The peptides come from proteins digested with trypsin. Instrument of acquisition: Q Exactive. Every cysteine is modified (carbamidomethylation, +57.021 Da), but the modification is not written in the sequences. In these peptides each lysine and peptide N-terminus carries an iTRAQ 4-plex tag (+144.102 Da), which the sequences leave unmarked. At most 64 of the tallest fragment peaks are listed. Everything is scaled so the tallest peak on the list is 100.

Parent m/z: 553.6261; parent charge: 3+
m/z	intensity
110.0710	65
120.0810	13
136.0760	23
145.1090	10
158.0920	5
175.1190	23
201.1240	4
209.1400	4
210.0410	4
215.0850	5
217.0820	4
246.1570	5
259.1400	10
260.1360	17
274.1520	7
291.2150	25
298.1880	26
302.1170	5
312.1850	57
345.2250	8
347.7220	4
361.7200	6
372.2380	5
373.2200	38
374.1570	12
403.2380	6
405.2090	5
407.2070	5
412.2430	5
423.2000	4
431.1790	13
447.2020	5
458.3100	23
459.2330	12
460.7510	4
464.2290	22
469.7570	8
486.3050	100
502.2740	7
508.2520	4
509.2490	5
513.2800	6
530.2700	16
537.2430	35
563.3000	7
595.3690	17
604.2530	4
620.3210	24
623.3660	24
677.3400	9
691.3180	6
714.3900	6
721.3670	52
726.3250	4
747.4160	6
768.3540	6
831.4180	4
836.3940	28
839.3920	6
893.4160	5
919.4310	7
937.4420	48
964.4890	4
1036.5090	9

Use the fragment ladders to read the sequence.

The precursor m/z of 553.6261 at charge 3+ translates to a neutral mass of 1657.856 Da.

The y series is read from the C-terminus and starts from water plus a proton (19.018):
y1 175.1190: +156.1012 = R
y3 407.2070: +232.0880 = possibly M + T (order not shown)
y4 464.2290: +57.0220 = G
y5 563.3000: +99.0710 = V
y6 620.3210: +57.0210 = G
y7 721.3670: +101.0460 = T
y8 836.3940: +115.0270 = D
y9 937.4420: +101.0480 = T
y10 1036.5090: +99.0670 = V
Whole peptide (MH+) minus the last y ion: 622.35 = a stretch of undetermined residues

b-ion series, N-terminus onward, starting at 1.007 (a proton):
b1 260.1360: +259.1287 = tentatively D, after taking off the terminal +144.10
b2 373.2200: +113.0840 = L/I
b3 486.3050: +113.0850 = L/I
b4 623.3660: +137.0610 = H

Result: [gap 259.1287]LLHVTDTGVG[gap 232.0880]R, incomplete where a mass is shown. I and L are not distinguished.

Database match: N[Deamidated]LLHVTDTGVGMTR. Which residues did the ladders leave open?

The gap of 259.1287 is [iTRAQ4plex]-N[Deamidated], calculated 259.129.
The gap of 232.0880 is MT, calculated 232.088.
Total: 1657.858 Da calculated, 1657.856 Da from the precursor.

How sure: secure, 99%
Annotated peaks:
  175.1190 y1 +R
  407.2070 y3 +MT
  464.2290 y4 +G
  563.3000 y5 +V
  620.3210 y6 +G
  721.3670 y7 +T
  836.3940 y8 +D
  937.4420 y9 +T
  1036.5090 y10 +V
  260.1360 b1 +N[Deamidated]
  373.2200 b2 +L
  486.3050 b3 +L
  623.3660 b4 +H
  312.1850 b4²⁺
  361.7200 b5²⁺ +V
  412.2430 b6²⁺ +T
  469.7570 b7²⁺ +D
  158.0920 y1-NH3
  259.1400 y2-NH3
  447.2020 y4-NH3
  919.4310 y9-H2O
  403.2380 b6-H2O²⁺
  460.7510 b7-H2O²⁺
  345.2250 a2
  458.3100 a3
  595.3690 a4
  201.1240 int VT
  217.0820 int TD
  110.0710 immonium H
  145.1090 tag ion